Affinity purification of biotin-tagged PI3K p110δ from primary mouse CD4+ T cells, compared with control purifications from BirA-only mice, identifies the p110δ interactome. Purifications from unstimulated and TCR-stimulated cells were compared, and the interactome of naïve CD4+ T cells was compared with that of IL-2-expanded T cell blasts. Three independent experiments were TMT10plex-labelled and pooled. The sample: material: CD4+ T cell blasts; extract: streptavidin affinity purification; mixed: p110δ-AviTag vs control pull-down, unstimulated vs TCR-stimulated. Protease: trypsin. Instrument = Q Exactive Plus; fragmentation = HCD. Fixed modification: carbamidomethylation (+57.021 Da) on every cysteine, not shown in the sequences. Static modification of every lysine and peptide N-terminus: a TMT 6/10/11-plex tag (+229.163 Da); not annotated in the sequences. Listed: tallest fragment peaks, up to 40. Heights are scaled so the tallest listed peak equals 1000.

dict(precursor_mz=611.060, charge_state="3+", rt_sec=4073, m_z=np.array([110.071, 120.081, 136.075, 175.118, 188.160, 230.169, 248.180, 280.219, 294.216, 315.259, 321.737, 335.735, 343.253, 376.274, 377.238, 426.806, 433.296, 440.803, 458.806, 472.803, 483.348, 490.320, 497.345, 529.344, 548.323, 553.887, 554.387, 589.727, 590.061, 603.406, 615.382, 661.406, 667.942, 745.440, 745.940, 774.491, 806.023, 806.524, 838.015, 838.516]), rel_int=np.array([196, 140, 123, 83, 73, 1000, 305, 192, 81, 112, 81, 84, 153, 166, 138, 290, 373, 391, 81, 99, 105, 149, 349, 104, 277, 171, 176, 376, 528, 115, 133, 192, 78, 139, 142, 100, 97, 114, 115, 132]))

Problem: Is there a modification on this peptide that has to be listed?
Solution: Yep: oxidation on M2.

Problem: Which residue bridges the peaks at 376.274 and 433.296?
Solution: For a gap of 57.022, the match is glycine (G), with residue mass 57.021.

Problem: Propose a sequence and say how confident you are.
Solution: KM(+15.99)PLLLIDGK
Assignment confidence: 0.99

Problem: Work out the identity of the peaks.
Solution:
230.169	tag ion
294.216	b1++
376.274	y1
433.296	y2
472.803	b4++
529.344	b5++
548.323	y3
589.727	precursor-CH4SO+++
590.061	precursor-CH4SO+++ M+1
661.406	y4
774.491	y5

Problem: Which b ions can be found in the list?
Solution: b1, b4 and b5.

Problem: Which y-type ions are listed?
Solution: y1, y2, y3, y4 and y5.

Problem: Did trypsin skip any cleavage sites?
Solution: 1 altogether: after K1.

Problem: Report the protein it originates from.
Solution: Lymphocyte cytosolic protein 2 (Lcp2, Q60787), residues 507 to 516.